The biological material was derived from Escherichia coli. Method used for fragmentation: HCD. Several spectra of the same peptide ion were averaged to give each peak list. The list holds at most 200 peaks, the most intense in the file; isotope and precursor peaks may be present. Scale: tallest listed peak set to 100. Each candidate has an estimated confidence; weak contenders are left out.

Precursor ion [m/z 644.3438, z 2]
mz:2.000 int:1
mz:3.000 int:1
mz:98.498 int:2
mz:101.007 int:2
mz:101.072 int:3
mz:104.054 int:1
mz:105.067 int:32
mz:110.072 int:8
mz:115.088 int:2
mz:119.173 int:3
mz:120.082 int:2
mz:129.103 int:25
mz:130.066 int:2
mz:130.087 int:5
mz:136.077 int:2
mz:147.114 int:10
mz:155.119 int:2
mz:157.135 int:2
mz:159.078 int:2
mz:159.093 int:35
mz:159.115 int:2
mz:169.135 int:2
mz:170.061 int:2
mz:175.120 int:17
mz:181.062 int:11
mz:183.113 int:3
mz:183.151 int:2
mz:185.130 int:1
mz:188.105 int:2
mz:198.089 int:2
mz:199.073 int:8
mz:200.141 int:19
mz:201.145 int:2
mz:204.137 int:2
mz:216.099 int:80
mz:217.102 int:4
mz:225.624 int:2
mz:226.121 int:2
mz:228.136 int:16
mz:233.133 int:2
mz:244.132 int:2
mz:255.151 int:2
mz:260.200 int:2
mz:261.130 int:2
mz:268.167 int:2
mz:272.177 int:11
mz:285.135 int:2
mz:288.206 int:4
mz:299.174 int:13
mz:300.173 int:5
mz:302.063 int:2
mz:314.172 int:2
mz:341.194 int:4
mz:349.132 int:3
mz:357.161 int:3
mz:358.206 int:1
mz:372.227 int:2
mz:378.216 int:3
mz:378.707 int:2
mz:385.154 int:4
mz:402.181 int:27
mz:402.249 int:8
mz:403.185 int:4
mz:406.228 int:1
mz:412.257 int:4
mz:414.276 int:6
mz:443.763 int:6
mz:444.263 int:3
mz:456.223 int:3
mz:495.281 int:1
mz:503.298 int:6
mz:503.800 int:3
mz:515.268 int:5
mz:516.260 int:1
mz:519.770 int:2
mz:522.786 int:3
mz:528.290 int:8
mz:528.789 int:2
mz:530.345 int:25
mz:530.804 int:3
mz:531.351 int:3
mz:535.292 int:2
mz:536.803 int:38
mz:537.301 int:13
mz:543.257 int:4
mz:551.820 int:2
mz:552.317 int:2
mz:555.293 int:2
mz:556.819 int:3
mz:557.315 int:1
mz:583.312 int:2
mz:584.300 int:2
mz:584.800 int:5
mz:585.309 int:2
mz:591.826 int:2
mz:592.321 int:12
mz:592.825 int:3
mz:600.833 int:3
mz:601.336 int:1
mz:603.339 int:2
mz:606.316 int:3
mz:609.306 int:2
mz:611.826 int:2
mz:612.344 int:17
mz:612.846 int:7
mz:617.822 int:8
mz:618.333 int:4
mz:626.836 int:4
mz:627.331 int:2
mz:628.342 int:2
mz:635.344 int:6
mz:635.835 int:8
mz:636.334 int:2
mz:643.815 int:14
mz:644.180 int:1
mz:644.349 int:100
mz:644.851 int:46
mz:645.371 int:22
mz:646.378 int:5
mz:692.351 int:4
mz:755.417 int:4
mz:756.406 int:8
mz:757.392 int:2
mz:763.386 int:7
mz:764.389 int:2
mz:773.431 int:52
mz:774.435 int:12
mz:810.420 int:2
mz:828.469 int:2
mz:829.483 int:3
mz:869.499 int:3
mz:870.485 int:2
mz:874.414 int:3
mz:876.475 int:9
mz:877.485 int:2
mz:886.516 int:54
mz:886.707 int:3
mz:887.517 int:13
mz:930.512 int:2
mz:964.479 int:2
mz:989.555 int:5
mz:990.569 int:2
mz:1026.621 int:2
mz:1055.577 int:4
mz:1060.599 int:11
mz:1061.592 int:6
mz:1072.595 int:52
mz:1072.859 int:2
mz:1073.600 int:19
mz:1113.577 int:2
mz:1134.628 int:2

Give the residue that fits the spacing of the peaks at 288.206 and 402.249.
The difference is 114.043, which corresponds to asparagine (N), residue mass 114.043.

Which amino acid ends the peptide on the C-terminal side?
Arginine (R).

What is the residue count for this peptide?
The peptide has 10 residues.

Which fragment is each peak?
y1 +R (175.12) | y2 +I (288.21) | y3 +N (402.25) | y4 +K (530.35) | y6 +QD (773.43) | y7 +L (886.52) | y7²⁺ (443.76) | y8 +W (1072.60) | y8²⁺ (536.80) | y9²⁺ +Q (600.83) | b2 +SQ (216.10) | b3 +W (402.18) | b4 +L (515.27) | b9 (1113.58) | y5-NH3 (628.34) | y6-H2O (755.42) | y6-NH3 (756.41) | y6-H2O²⁺ (378.22) | y6-NH3²⁺ (378.71) | y7-NH3 (869.50) | y8-NH3 (1055.58) | y8-NH3²⁺ (528.29) | y9-H2O²⁺ (591.83) | y9-NH3²⁺ (592.32) | b2-H2O (198.09) | b2-NH3 (199.07) | b3-NH3 (385.15) | a2 (188.11) | parent-H2O²⁺ (635.34) | parent-NH3²⁺ (635.84) | parent²⁺ (644.35) | internal NI-CO (200.14) | internal NI (228.14) | internal DK (244.13) | internal WL-CO (272.18) | internal WL (300.17) | internal WLQD (543.26) | immonium Q (101.07) | immonium W (159.09) | internal NI-CO+i (201.15) | b2+i (217.10) | b3+i (403.19) | y7²⁺+i (444.26) | y8-NH3²⁺+i (528.79) | y4+i (531.35) | y8²⁺+i (537.30) | y9-NH3²⁺+i (592.83) | y9²⁺+i (601.34) | parent-NH3²⁺+i (636.33) | parent²⁺+i (644.85) | y6+i (774.44) | y7+i (887.52) | y8+i (1073.60)

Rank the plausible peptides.
SQWLQDKNIR
Assignment confidence: almost certain
Not ruled out: -

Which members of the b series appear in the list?
b2, b3, b4 and b9.

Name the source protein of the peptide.
Class B acid phosphatase (aphA, P0AE22), residues 178 to 187.

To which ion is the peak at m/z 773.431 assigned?
That peak, m/z 773.431, is y6: the last 6 residues (QDKNIR), charge 1+.